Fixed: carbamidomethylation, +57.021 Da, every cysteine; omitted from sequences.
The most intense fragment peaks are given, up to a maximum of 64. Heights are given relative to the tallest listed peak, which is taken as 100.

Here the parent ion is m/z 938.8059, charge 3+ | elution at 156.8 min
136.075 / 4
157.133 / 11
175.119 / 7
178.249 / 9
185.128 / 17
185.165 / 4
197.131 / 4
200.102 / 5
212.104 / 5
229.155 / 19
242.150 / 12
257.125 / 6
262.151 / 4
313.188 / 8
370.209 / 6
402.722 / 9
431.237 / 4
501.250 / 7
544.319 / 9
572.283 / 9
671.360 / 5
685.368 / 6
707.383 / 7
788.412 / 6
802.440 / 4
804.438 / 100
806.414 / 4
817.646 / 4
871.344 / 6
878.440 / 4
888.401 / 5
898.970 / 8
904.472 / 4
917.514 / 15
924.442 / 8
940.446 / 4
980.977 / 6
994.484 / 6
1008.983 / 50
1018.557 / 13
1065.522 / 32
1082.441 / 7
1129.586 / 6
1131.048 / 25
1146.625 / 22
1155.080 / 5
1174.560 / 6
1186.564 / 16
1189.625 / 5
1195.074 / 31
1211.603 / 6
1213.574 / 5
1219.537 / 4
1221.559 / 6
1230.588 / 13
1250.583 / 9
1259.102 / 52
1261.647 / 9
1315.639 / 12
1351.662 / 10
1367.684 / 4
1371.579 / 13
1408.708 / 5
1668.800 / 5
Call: no reliable match

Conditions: The specimen is from Caenorhabditis elegans. The sample: material: whole body; genotype: wild type; treatment: Escherichia coli OP50 (control); time: 12 h post L4 (young adult); medium: peptone-free medium plates. Peptides were produced with trypsin as the protease. Peptides were fragmented with HCD and the spectra were recorded on Orbitrap Fusion Lumos.